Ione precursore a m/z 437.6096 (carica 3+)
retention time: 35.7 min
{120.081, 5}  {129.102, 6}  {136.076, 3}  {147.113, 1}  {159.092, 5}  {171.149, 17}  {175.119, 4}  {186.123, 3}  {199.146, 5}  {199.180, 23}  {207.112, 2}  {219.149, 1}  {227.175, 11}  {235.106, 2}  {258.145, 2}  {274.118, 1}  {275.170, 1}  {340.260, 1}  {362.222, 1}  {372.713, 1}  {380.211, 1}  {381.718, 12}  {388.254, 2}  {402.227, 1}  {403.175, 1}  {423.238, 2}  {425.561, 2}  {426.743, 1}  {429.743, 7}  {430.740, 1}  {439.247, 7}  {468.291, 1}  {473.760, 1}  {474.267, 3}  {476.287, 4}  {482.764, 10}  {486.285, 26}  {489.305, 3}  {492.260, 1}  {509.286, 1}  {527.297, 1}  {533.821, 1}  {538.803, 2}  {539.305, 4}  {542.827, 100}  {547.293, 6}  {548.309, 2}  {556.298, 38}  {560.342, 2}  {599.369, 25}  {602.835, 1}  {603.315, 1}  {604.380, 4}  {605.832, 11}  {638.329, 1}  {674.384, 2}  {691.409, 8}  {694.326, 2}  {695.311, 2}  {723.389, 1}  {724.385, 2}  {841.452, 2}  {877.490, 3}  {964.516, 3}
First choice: LLIIVREPTTR (prob. 0.99)
Mods: none | Chemical formula: C59H107N17O16 | Monoisotopic mass: 1309.8082 Da | Bonds covered: 8 of 10 | Observed mass: 1309.807 Da | Order not fixed by the main ion series: P8-T10
Identified fragments:
mz,ion
175.119,y1
199.180,a2
227.175,b2
340.260,b3
362.222,y9³⁺
380.211,y6²⁺
429.743,y7²⁺
474.267,y4
486.285,y8²⁺
533.821,y9-H2O²⁺
542.827,y9²⁺
560.342,b10-NH3²⁺
599.369,y10²⁺
603.315,y5
841.452,y7-NH3

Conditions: Fragmentation was done with HCD. Material: synthetic peptides.